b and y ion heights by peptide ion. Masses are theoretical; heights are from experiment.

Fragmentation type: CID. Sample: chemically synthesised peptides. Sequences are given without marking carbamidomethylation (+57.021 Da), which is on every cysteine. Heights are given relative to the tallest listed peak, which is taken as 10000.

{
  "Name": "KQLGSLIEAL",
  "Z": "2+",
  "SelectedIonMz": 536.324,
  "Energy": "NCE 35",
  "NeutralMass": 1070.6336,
  "masses": [203.139, 257.161, 314.195, 332.182, 370.245, 370.737, 427.266, 435.258, 445.266, 470.777, 514.298, 558.350, 627.382, 645.382, 702.403, 740.466, 815.487, 869.509, 940.546],
  "heights": [1500, 200, 1000, 1200, 1100, 400, 500, 1700, 800, 10000, 1300, 500, 1400, 100, 1000, 4500, 800, 5000, 3799],
  "annotation": ["y2", "b2", "b6²⁺", "y3", "b3", "b7²⁺", "b4", "b8²⁺", "y4", "b9²⁺", "b5", "y5", "b6", "y6", "y7", "b7", "y8", "b8", "b9"]
}

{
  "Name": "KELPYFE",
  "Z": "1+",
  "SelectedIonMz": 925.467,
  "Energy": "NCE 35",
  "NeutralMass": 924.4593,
  "masses": [295.129, 371.229, 458.192, 468.282, 555.245, 631.345, 668.329, 778.413, 797.372],
  "heights": [1200, 900, 400, 200, 10000, 1500, 3999, 6099, 200],
  "annotation": ["y2", "b3", "y3", "b4", "y4", "b5", "y5", "b6", "y6"]
}

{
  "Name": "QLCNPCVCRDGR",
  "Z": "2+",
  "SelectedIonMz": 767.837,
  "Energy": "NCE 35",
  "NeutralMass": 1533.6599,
  "masses": [232.140, 347.167, 510.229, 647.266, 703.808, 1019.451, 1303.534, 1360.556],
  "heights": [4736, 526, 526, 1053, 1578, 526, 10000, 526],
  "annotation": ["y2", "y3", "y8²⁺", "y10²⁺", "y11²⁺", "y8", "b10", "b11"]
}

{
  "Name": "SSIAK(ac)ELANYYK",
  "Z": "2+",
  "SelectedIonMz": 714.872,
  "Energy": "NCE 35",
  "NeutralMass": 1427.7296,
  "masses": [288.155, 310.176, 359.193, 473.239, 529.298, 535.779, 571.298, 587.282, 627.840, 641.819, 658.320, 671.356, 771.404, 842.462, 900.446, 956.505, 1070.552, 1119.568, 1141.589, 1254.673, 1282.631],
  "heights": [700, 2900, 1200, 4800, 2300, 500, 1600, 9600, 4600, 600, 8901, 200, 7202, 3799, 10000, 2600, 5298, 4299, 4600, 400, 4399],
  "annotation": ["b3", "y2", "b4", "y3", "b5", "y8²⁺", "y9²⁺", "y4", "y10²⁺", "b11²⁺", "y5", "y11²⁺", "y6", "b8", "y7", "b9", "y8", "b10", "y9", "y10", "b11"]
}